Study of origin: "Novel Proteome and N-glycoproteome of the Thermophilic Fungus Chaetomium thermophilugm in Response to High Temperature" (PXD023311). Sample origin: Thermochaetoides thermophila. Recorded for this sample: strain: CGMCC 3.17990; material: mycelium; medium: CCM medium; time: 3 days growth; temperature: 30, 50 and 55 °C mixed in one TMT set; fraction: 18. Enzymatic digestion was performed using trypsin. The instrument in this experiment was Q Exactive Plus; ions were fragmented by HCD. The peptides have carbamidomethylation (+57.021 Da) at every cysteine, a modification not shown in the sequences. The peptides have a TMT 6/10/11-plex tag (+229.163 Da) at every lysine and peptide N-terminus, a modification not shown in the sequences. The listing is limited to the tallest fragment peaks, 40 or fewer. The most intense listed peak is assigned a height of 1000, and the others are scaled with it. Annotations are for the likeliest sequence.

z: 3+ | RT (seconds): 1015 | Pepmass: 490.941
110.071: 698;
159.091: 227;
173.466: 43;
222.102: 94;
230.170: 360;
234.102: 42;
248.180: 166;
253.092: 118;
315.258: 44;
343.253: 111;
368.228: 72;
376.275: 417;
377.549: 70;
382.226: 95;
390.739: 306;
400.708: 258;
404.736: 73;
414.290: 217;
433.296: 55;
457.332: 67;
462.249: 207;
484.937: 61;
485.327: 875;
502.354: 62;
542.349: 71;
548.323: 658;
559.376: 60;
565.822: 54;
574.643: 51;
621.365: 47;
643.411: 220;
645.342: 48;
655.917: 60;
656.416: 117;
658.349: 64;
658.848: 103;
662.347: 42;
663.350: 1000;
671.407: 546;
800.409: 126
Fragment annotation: 110.071 Imm-H, 159.091 Imm-W, 230.170 tag ion, 253.092 int(HD), 315.258 a1, 343.253 b1, 376.275 y1, 400.708 y5++, 404.736 b5++, 414.290 b2, 457.332 a3, 462.249 b6++, 484.937 prec-H2O+++, 485.327 b3, 548.323 y3, 643.411 a4, 645.342 y4-H2O, 663.350 y4, 671.407 b4, 800.409 y5
First choice: LAAWHDGDK - 0.99
Modifications: only the fixed ones
Calculated mass: 1469.8033 Da
Backbone bonds with an ion: 7 of 8
Precursor neutral mass: 1469.801 Da
Residues the ladder does not order: G7-D8